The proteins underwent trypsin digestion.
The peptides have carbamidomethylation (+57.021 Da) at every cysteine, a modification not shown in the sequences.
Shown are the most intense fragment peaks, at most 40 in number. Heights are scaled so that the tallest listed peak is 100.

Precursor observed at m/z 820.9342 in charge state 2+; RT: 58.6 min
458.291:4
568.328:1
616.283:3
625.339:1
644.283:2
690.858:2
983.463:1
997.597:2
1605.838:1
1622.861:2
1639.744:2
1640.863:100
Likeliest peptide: FIMDHPIEISPLTK - 0.90
Modified residues: none
Calculated monoisotopic mass: 1639.8644 Da
Error: -6.4 ppm
Residues whose order the peaks leave open: F1-I2, D4-H5, P6-E8, I9-S10, P11-K14
Peaks accounted for: 458.291: y4, 625.339: y11^2+, 644.283: b5, 690.858: y12^2+, 983.463: b8, 997.597: y9, 1640.863: precursor